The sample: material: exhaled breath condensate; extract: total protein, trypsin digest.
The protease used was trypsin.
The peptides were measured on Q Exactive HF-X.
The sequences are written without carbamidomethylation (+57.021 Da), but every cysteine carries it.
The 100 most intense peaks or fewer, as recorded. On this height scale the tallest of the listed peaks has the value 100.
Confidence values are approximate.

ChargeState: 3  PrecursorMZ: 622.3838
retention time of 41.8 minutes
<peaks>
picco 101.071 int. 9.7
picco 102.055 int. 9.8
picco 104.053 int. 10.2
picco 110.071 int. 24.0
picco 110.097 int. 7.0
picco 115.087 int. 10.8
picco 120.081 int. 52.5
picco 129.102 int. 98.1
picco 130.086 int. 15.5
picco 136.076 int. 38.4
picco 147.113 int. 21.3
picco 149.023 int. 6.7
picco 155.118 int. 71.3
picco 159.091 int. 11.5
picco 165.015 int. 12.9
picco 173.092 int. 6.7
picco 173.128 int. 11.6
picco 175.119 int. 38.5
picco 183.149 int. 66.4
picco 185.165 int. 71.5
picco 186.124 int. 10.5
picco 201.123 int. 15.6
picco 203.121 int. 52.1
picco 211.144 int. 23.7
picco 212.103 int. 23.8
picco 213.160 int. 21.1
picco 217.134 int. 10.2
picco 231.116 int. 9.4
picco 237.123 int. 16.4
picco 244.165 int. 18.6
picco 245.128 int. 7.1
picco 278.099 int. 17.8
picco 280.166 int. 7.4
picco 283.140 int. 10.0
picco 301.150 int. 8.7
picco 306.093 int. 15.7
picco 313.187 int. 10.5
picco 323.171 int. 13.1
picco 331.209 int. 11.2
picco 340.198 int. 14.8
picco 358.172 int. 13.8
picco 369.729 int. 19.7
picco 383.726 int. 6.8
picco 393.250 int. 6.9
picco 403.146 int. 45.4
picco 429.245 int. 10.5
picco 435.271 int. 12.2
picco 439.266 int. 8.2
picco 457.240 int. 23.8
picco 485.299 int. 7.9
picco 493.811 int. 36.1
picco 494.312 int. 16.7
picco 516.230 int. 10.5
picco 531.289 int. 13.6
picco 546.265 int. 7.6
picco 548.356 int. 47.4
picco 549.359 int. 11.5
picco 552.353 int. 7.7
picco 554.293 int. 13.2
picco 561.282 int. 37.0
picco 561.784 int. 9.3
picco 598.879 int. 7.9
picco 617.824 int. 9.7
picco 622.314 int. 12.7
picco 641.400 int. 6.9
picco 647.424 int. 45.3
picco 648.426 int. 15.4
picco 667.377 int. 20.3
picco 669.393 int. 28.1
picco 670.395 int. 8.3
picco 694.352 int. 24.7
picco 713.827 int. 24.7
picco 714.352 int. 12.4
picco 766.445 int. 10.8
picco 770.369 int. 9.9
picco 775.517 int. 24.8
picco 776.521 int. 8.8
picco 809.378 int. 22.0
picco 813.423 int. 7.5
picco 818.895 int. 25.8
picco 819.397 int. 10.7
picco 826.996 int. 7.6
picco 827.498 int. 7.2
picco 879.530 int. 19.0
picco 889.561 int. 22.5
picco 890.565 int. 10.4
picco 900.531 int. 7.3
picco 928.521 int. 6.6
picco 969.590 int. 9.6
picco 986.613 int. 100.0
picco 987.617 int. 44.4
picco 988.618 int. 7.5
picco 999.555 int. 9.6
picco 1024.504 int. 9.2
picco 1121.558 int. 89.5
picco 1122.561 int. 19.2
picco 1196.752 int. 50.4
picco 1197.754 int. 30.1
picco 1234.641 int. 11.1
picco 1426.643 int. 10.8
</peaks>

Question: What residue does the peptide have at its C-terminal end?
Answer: Arginine [R].

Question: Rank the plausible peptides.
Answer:
#1 LVDGKGVPIPNKVIFIR, probability 99%

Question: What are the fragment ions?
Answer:
* 120.08 = immonium F
* 175.12 = y1
* 185.17 = a2
* 213.16 = b2
* 301.15 = int. DGK
* 340.20 = int. PNK
* 358.17 = int. DGKG
* 383.73 = b8^2
* 435.27 = y3
* 439.27 = int. PNKV
* 485.30 = y8-NH3^2
* 493.81 = y8^2
* 494.31 = y8^2+i
* 548.36 = y4
* 549.36 = y4+i
* 552.35 = int. PNKVI
* 598.88 = y10^2
* 641.40 = a7
* 647.42 = y5
* 648.43 = y5+i
* 669.39 = b7
* 670.40 = b7+i
* 766.45 = b8
* 775.52 = y6
* 776.52 = y6+i
* 827.00 = y15^2
* 827.50 = y15^2+i
* 879.53 = b9
* 889.56 = y7
* 890.57 = y7+i
* 969.59 = y8-NH3
* 986.61 = y8
* 987.62 = y8+i
* 988.62 = y8+2i
* 1196.75 = y10
* 1197.75 = y10+i

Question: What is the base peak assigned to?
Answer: The peak at m/z 986.613 belongs to y8, i.e. the last 8 residues (PNKVIFIR), charge 1+.

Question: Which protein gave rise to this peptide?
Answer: Alpha-2-macroglobulin (A2M, P01023, Homo sapiens), residues 371 to 387.

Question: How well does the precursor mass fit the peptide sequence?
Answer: Expected m/z 622.3839; deviation -0.1 ppm.